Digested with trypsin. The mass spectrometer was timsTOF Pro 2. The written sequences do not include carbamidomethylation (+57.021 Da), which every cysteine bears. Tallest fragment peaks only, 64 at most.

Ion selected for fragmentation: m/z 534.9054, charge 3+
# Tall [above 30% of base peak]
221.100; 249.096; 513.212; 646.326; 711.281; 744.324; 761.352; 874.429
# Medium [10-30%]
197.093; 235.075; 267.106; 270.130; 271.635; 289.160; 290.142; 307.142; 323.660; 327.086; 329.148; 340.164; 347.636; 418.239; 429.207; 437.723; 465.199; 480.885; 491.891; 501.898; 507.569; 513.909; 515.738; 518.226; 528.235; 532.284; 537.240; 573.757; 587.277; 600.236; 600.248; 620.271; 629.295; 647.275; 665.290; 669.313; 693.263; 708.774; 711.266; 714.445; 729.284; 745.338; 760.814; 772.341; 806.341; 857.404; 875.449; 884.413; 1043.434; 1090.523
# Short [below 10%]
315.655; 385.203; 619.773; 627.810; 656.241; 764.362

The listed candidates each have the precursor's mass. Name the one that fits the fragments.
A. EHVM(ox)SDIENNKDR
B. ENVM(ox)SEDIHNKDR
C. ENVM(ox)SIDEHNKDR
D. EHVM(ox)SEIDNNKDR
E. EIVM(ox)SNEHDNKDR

Choice D, EHVM(ox)SEIDNNKDR. Ion matches (b and y): 8 for A, 3 for B, 3 for C, 12 for D and 3 for E.

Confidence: 99%
Assignments:
M(ox)S internal: 235.08
b2-H2O: 249.10
b2: 267.11
y2: 290.14
y3: 418.24
y7-NH3++: 429.21
y7++: 437.72
b4: 513.21
y4: 532.28
y9-NH3++: 537.24
b5: 600.25
y5-NH3: 629.30
y5: 646.33
b6-CH4SO: 665.29
b6-H2O: 711.28
b6: 729.28
y6-NH3: 744.32
y6: 761.35
y7-NH3: 857.40
y7: 874.43
y9: 1090.52